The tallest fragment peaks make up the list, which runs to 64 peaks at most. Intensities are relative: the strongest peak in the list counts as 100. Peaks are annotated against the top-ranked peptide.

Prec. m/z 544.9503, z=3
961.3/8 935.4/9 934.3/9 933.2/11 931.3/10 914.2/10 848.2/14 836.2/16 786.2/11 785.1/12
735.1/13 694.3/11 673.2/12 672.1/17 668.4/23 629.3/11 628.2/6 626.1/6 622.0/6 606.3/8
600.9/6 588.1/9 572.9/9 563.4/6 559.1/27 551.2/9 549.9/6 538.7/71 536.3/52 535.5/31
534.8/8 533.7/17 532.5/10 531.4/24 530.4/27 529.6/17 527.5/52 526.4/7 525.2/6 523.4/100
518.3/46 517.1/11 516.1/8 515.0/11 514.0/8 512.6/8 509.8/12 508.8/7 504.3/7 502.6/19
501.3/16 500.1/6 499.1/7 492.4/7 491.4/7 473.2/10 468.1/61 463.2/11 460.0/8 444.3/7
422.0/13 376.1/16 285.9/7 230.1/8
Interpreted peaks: y3 at 422.0, y4 at 559.1, y5 at 672.1, y6 at 785.1, y8++ at 523.4, b2 at 473.2, b3 at 588.1, b4 at 735.1, b5 at 848.2, b6 at 961.3, b8++ at 606.3, parent-H2O+++ at 538.7
Peptide matches: {"[TMT6plex]-ENDFLLIHSC[Carbamidomethyl]R": "95%"}
PTMs: a TMT 6/10/11-plex tag on the N-terminus and carbamidomethylation on C10
Elemental formula: C68[13C]4H114N19[15N]O21S
Calculated monoisotopic mass: 1631.8293 Da
Matched intensity: 29%
Bond coverage: 7 of 10
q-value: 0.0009
Source protein: GRB2-associated and regulator of MAPK protein (Garem1, Q3UFT3)
Protein's organism: Mus musculus

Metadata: The analysed material came from Mus musculus. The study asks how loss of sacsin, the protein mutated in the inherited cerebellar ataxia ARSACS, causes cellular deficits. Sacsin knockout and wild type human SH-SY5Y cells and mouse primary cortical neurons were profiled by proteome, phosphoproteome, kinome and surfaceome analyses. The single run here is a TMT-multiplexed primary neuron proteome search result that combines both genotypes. Proteins were proteolysed with trypsin. Peptides were fragmented with CID. Fragment m/z values are accurate only to about 0.5.